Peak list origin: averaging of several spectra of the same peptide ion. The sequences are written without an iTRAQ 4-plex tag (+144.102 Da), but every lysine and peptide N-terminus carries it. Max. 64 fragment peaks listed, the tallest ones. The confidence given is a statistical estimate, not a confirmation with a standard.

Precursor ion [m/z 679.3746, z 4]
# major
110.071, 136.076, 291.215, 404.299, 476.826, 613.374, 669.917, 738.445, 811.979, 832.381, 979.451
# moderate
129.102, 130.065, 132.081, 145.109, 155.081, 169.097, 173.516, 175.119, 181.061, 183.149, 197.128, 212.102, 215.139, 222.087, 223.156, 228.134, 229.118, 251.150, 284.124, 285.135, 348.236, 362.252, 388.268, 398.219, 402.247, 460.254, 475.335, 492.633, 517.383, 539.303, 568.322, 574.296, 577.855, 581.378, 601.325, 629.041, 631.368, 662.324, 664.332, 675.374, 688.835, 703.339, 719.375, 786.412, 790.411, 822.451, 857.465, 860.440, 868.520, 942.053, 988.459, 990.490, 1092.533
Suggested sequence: VSENEEFIFHLASDKYILK
Assignment confidence: 0.99
Order not shown by the fragments: V1-E3, S13-D14, K15-Y16
Assignments: 291.215 y1, 404.299 y2, 517.383 y3, 476.826 y5^2, 577.855 y7^2, 613.374 y8^2, 669.917 y9^2, 738.445 y10^2, 492.633 y10^3, 811.979 y11^2, 868.520 y12^2, 942.053 y13^2, 460.254 b3, 574.296 b4, 703.339 b5, 832.381 b6, 979.451 b7, 1092.533 b8, 688.835 b10^2, 223.156 internal HL-CO, 251.150 internal HL, 285.135 internal FH, 398.219 internal IFH, 110.071 H immonium, 136.076 Y immonium, 145.109 whole tag

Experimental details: Organism: Plasmodium falciparum. Fragmentation = HCD.